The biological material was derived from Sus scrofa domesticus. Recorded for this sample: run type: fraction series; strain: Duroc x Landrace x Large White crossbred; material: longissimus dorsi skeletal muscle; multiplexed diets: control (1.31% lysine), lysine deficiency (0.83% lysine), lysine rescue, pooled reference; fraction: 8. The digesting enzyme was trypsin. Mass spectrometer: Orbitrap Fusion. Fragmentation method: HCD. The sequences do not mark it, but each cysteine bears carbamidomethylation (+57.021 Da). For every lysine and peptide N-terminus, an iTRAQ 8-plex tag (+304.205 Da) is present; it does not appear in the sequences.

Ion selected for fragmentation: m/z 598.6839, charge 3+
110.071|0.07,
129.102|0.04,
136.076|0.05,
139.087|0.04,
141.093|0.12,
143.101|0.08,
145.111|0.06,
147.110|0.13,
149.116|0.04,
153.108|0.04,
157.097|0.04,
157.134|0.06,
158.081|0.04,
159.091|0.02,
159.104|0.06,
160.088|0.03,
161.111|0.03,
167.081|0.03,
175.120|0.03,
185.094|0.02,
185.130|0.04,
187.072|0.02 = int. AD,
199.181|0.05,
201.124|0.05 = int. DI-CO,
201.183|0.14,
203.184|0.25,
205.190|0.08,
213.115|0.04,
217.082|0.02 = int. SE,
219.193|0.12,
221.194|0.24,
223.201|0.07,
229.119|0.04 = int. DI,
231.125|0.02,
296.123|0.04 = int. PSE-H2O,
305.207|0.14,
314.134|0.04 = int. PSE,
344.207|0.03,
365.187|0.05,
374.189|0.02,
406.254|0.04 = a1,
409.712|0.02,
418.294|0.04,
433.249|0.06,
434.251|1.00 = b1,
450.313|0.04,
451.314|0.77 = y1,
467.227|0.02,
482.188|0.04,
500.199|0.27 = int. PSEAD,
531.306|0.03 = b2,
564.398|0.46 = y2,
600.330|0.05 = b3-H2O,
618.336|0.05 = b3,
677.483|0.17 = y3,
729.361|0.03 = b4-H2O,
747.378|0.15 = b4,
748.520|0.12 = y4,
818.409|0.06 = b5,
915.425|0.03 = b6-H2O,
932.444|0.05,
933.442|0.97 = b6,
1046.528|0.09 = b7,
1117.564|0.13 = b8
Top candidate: EPSEADIALLK (0.99)
Precursor mass error: -5.4 ppm; Backbone bonds with an ion: 10 of 10; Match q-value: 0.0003; Order not fixed by the main ion series: none